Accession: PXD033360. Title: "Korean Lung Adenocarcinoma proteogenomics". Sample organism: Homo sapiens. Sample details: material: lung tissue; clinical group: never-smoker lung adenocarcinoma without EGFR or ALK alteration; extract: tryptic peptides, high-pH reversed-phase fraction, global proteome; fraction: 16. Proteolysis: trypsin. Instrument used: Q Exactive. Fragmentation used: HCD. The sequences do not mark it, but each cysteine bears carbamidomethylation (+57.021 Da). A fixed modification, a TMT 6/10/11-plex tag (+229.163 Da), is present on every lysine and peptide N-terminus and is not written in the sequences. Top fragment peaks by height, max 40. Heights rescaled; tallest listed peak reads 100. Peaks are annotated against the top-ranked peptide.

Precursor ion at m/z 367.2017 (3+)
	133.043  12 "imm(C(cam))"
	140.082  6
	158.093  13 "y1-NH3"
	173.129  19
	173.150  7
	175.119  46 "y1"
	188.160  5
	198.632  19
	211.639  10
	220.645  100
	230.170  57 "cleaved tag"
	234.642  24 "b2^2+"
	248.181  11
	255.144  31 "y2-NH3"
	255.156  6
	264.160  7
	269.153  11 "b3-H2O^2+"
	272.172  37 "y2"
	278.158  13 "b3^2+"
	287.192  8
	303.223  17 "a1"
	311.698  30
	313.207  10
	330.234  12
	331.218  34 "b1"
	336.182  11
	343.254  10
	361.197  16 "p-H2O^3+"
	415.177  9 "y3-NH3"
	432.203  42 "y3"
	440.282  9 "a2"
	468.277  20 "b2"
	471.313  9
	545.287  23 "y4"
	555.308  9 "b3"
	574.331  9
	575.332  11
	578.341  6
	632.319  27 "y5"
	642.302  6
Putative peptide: THSLCPR
Certainty: firm
Competing matches: none found
Chemical formula: C43[13C]4H79N14[15N]O13S; Share of listed intensity explained: 59%; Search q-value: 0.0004; Protein: Apolipoprotein C-IV (APOC4, P55056); Neutral mass: 1098.583 Da